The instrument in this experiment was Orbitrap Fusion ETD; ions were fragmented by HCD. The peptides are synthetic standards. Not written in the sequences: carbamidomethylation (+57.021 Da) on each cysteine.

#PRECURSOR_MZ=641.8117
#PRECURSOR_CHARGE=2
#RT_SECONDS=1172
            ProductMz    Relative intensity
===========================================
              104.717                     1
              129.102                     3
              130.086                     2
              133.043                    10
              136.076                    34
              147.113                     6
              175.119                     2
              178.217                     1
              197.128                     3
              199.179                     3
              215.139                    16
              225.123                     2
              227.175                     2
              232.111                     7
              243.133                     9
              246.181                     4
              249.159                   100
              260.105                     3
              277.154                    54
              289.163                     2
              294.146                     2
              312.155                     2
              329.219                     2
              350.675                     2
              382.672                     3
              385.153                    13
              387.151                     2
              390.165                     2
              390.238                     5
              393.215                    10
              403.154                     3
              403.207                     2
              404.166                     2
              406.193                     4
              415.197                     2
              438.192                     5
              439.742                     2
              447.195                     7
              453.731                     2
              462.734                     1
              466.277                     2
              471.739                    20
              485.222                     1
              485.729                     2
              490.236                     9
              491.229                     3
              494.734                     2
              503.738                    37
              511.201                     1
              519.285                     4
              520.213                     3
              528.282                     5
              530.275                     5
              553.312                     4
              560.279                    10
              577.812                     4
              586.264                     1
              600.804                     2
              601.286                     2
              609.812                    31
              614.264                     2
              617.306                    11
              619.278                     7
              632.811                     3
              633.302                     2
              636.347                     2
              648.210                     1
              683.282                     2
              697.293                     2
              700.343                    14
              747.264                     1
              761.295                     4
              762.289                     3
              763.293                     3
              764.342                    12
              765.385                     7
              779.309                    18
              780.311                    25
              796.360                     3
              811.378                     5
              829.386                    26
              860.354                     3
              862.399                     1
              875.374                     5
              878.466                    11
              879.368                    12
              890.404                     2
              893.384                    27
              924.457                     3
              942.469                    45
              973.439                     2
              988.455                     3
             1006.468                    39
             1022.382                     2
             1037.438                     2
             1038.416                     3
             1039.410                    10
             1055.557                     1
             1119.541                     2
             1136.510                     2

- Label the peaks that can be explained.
  129.10 -> y1-18; 130.09 -> y1-17; 136.08 -> imm. Y; 147.11 -> y1; 199.18 -> int II-28; 227.18 -> int II; 246.18 -> y2; 249.16 -> a2; 277.15 -> b2; 329.22 -> y3-64; 350.68 -> y6-64(2+); 382.67 -> y6(2+); 390.17 -> int IEM(ox); 390.24 -> b3; 393.22 -> y3; 415.20 -> y7-64(2+); 438.19 -> y7-18(2+); 447.20 -> y7(2+); 466.28 -> y4-64; 471.74 -> y8-64(2+); 494.73 -> y8-18(2+); 503.74 -> y8(2+); 519.29 -> b4; 528.28 -> y9-64(2+); 530.28 -> y4; 553.31 -> y5-64; 560.28 -> y9(2+); 609.81 -> precursor-64(2+); 617.31 -> y5; 632.81 -> precursor-18(2+); 633.30 -> precursor-17(2+); 700.34 -> y6-64; 764.34 -> y6; 829.39 -> y7-64; 862.40 -> a7; 875.37 -> y7-18; 890.40 -> b7; 893.38 -> y7; 942.47 -> y8-64; 973.44 -> b8-64; 988.46 -> y8-18; 1006.47 -> y8; 1037.44 -> b8; 1055.56 -> y9-64; 1136.51 -> b9

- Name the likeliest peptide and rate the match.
  YIIEM(ox)SHM(ox)VK (confidence 0.99)
Likely interfering peptide: ELCVCESNNR (2+), giving 175.12 -> y1; 243.13 -> b2; 289.16 -> y2; 403.21 -> y3; 490.24 -> y4; 619.28 -> y5; 779.31 -> y6; 1038.42 -> y8